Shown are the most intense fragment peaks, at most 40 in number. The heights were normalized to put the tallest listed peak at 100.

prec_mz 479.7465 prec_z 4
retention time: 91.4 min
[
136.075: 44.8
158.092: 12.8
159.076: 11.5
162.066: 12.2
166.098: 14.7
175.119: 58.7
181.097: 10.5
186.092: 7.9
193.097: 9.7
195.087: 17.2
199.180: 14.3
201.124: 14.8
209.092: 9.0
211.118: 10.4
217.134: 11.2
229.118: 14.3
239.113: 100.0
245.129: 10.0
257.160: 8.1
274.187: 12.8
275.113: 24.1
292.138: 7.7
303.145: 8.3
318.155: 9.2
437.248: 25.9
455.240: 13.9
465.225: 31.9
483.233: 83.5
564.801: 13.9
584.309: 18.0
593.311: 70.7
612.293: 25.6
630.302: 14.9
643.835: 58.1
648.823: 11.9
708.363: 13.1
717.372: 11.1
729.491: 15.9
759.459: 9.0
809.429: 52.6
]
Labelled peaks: 175.119 = y1 | 274.187 = y2 | 437.248 = y3 | 809.429 = y6 | 564.801 = y8^2 | 593.311 = y9^2 | 643.835 = y10^2 | 717.372 = y11^2 | 239.113 = b2 | 483.233 = b4 | 630.302 = b5 | 158.092 = y1-NH3 | 257.160 = y2-NH3 | 708.363 = y11-H2O^2 | 318.155 = b3-H2O | 465.225 = b4-H2O | 612.293 = b5-H2O | 211.118 = a2 | 455.240 = a4 | 159.076 = internal TG | 217.134 = internal PF-CO | 245.129 = internal PF | 136.075 = imm. Y
Proposed sequence: HTPFFTGYRPQFYVR
How sure: 99%
Modified residues: none
Calculated mass: 1914.9529 Da
Error: +2.1 ppm
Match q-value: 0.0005
Observed mass: 1914.957 Da
Order not fixed by the main ion series: H1-T2, P3-F4, Y8-R9, P10-F12

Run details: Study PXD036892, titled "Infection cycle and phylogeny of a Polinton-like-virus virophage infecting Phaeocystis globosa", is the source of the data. Sample details: method: Q Exactive HF. Digestion: trypsin. Fragmentation mode: HCD.